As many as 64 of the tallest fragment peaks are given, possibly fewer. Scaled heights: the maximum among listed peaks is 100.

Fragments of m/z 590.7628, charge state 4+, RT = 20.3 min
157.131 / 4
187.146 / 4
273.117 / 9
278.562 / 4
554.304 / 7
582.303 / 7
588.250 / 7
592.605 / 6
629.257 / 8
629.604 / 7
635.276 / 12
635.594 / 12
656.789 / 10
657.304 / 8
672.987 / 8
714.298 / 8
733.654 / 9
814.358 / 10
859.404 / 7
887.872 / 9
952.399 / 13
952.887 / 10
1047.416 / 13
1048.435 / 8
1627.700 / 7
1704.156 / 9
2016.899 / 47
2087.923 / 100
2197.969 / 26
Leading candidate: SGQAIEM[+15.9949]SIDHKPEDDEEASR
Confidence: highly likely, 90%
Modified residues: oxidation on M7
Formula: C94H150N28O41S
Monoisotopic mass: 2359.0234 Da
Precursor error: -0.6 ppm
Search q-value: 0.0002
Protein match: Probable protein phosphatase CG10417 (CG10417, Q7K4Q5)
Species: Drosophila melanogaster
Observed mass: 2359.022 Da
What each peak is: 273.117 (b3); 588.250 (y10 2+); 635.276 (y16 3+); 656.789 (y11 2+); 657.304 (b12 2+); 714.298 (y12 2+); 814.358 (y14 2+); 887.872 (y15 2+); 952.399 (y16 2+); 1047.416 (y9); 1048.435 (b10); 1627.700 (y14); 2016.899 (y17); 2087.923 (y18); 2197.969 (y19-H2O)

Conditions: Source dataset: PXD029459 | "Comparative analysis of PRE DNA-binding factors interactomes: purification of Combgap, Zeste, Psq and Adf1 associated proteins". The sample material stems from Drosophila melanogaster. Experimental condition: strain: S2 cells; material: nuclear extract; extract: immunoprecipitation eluate. The digesting enzyme was trypsin. Run on Orbitrap Fusion Lumos.